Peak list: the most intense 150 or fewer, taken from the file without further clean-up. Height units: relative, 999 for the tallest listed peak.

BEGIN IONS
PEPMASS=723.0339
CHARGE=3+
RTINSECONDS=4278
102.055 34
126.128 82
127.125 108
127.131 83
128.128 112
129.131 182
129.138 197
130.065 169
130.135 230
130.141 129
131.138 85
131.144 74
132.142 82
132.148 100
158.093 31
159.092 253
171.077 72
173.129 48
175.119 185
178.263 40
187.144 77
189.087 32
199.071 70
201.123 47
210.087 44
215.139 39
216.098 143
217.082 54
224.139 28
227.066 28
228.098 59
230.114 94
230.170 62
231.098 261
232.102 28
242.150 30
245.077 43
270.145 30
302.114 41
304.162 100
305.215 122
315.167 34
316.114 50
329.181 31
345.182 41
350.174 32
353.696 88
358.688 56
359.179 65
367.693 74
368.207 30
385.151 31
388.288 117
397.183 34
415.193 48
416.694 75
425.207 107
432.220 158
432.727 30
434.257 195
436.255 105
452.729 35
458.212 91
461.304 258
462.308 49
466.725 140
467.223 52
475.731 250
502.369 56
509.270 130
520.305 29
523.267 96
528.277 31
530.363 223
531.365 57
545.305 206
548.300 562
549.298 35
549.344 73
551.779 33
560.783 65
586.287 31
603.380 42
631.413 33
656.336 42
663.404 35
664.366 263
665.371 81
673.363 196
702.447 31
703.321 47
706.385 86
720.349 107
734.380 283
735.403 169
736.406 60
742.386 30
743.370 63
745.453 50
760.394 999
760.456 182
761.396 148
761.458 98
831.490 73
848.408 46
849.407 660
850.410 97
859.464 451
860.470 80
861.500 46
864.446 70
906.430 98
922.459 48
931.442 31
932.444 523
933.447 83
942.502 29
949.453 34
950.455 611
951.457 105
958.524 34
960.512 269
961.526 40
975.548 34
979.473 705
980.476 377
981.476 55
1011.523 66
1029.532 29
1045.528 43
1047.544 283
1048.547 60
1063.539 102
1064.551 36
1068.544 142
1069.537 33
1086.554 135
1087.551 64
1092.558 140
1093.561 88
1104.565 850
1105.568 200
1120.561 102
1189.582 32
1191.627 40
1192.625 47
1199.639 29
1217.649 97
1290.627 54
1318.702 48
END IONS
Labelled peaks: 102.055 -> immonium E; 126.128 -> reporter; 127.125 -> reporter; 127.131 -> reporter; 128.128 -> reporter; 129.131 -> reporter; 129.138 -> reporter; 130.135 -> reporter; 130.141 -> reporter; 131.138 -> reporter; 131.144 -> reporter; 132.142 -> reporter; 132.148 -> reporter; 158.093 -> y1-NH3; 159.092 -> immonium W; 171.077 -> int. ST-H2O; 173.129 -> int. TV-CO; 175.119 -> y1; 187.144 -> int. TL-CO; 189.087 -> int. ST; 199.071 -> int. DT-H2O; 201.123 -> int. TV; 215.139 -> int. TL; 216.098 -> int. SQ; 217.082 -> int. DT; 242.150 -> int. QL; 302.114 -> int. WD; 304.162 -> y2; 305.215 -> intact tag; 315.167 -> int. VSQ; 329.181 -> int. SQL; 415.193 -> y3-NH3; 432.220 -> y3; 434.257 -> b1; 520.305 -> a2; 528.277 -> y4-NH3; 545.305 -> y4; 548.300 -> b2; 656.336 -> y5-NH3; 673.363 -> y5; 706.385 -> a3; 734.380 -> b3; 742.386 -> y6-H2O; 743.370 -> y6-NH3; 760.394 -> y6; 761.396 -> y6 isotope; 849.407 -> b4; 850.410 -> b4 isotope; 859.464 -> y7; 860.470 -> y7 isotope; 922.459 -> a5; 932.444 -> b5-H2O; 933.447 -> b5-H2O isotope; 942.502 -> y8-H2O; 950.455 -> b5; 951.457 -> b5 isotope; 960.512 -> y8; 1029.532 -> y9-H2O; 1045.528 -> b6-H2O; 1047.544 -> y9; 1048.547 -> y9 isotope; 1063.539 -> b6; 1064.551 -> b6 isotope; 1086.554 -> y10-H2O; 1087.551 -> y10-H2O isotope; 1092.558 -> a7; 1093.561 -> a7 isotope; 1104.565 -> y10; 1105.568 -> y10 isotope; 1120.561 -> b7; 1189.582 -> b8-H2O; 1199.639 -> y11-H2O; 1217.649 -> y11; 1290.627 -> b9-H2O; 1318.702 -> y12
Peptide call: [TMTpro]-ENWDTLGSTVSQLQER (confident, 99%)
Mods: a TMTpro tag on the N-terminus | Molecular formula: C86[13C]7H148N24[15N]2O33 | Theoretical neutral mass: 2166.0878 Da | Backbone bonds with an ion: 15 of 15 | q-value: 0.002 | Taxon: Mus musculus | Precursor neutral mass: 2166.080 Da | Residues the ladder does not order: none

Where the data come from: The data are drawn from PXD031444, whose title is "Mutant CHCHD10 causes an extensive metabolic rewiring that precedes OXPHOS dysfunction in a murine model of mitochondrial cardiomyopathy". Species: Mus musculus. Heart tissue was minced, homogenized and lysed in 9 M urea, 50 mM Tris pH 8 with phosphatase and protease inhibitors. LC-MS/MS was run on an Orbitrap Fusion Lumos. Digest: trypsin. Measured on Orbitrap Fusion Lumos (HCD).